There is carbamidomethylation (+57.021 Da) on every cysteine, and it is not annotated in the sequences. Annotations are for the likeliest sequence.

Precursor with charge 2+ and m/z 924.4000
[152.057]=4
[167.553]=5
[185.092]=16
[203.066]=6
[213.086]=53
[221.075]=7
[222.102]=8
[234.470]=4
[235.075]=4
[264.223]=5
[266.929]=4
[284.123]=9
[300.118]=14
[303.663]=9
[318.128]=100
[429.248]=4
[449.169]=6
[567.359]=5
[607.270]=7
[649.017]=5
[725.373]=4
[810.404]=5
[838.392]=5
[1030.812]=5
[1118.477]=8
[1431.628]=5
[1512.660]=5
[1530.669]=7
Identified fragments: 221.075 [y2] | 318.128 [y3] | 203.066 [b2] | 449.169 [b4] | 1118.477 [b11] | 1530.669 [b15] | 300.118 [y3-H2O] | 284.123 [b3-H2O] | 1512.660 [b15-H2O] | 185.092 [int PD-CO] | 213.086 [int PD] | 235.075 [int M(+15.99)S]
Candidates, best first:
* DSVM(+15.99)SANGKPDPDTVPDS 0.90
Calculated monoisotopic mass: 1846.7891 Da
Share of listed intensity explained: 74%
Source protein: Large ribosomal subunit protein uL10m (MRPL10, Q7Z7H8)
Protein positions: 244-261
Taxon: Homo sapiens
Observed mass: 1846.785 Da
Order taken from the database: D1-S2, V3-M4, S5-D11, P12-V15, D17-S18

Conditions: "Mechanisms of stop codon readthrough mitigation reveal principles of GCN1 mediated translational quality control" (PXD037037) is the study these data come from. Organisms in this study: Caenorhabditis elegans and Homo sapiens. Digested with trypsin. Note that the data were acquired on Q Exactive HF with HCD fragmentation.